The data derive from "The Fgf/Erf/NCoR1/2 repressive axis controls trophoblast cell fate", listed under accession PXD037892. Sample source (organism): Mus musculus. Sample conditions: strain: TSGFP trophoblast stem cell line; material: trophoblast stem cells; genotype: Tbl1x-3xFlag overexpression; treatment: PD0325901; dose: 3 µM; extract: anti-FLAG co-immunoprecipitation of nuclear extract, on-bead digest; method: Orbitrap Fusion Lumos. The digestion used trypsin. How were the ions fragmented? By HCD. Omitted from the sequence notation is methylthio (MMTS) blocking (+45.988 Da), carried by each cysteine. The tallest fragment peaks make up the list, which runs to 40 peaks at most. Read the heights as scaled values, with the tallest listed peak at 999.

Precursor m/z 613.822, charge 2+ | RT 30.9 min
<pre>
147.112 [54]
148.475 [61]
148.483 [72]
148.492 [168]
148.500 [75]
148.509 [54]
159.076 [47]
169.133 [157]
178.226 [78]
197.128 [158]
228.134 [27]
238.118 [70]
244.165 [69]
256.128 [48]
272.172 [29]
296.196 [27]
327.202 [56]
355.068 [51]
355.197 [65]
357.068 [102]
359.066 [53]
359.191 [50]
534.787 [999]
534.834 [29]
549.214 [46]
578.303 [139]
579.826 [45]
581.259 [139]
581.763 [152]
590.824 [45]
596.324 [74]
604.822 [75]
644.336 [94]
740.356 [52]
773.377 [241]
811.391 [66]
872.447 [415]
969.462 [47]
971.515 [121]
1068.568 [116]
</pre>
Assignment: ASPVVEERPDK
How sure: 0.99
PTMs: none
Molecular formula: C52H87N15O19
Monoisotopic mass: 1225.6303 Da
Share of listed intensity explained: 66%
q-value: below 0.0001
Residues the ladder does not order: E7-R8, P9-D10
Peak labels: 147.112 -> y1 +K | 359.191 -> y3 +PD | 644.336 -> y5 +ER | 773.377 -> y6 +E | 872.447 -> y7 +V | 971.515 -> y8 +V | 1068.568 -> y9 +P | 534.787 -> y9++ | 578.303 -> y10++ +S | 159.076 -> b2 +AS | 256.128 -> b3 +P | 355.197 -> b4 +V | 238.118 -> b3-H2O | 228.134 -> a3 | 327.202 -> a4 | 604.822 -> parent-H2O++ | 169.133 -> int. PV-CO | 197.128 -> int. PV | 296.196 -> int. PVV